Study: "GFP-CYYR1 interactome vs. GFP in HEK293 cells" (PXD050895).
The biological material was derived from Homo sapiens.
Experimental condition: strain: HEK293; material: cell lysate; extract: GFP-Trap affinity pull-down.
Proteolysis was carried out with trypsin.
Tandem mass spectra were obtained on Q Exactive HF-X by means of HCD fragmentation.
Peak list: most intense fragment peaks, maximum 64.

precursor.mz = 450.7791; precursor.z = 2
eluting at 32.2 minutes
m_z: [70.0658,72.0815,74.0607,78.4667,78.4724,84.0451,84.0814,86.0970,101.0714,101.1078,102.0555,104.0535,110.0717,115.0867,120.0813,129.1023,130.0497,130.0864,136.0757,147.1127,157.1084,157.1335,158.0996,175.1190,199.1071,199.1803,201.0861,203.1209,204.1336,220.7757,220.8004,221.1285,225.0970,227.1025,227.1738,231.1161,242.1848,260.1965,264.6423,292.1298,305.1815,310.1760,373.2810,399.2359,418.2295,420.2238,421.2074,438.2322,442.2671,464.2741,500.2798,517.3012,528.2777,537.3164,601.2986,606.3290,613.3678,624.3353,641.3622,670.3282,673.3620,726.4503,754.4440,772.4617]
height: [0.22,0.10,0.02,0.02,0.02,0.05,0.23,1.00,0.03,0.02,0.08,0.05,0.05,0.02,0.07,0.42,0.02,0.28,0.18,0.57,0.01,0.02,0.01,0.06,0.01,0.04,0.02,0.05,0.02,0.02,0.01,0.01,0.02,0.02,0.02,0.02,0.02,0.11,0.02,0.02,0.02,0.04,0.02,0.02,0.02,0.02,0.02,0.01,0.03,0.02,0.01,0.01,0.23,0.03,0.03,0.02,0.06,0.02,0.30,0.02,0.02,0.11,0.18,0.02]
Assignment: RELELLK 65%; or LREEILK 5%
The evidence is split between these peptides.
Neutral mass: 899.544 Da
Peak annotations (first sequence): immonium L/I (86.10), y1 (147.11), y1-18 (129.10), b5 (641.36), y1-17 (130.09), immonium K-17 (84.08), b4 (528.28), b6 (754.44), a6 (726.45), y2 (260.20), immonium E (102.06), a5 (613.37), immonium E-18 (84.05), internal LL-28 (199.18), parent-17^2 (442.27), immonium K (101.11), y2-18 (242.18), b5-17 (624.34), b3 (399.24), y3 (373.28), internal LL (227.17), b4^2 (264.64), a4 (500.28)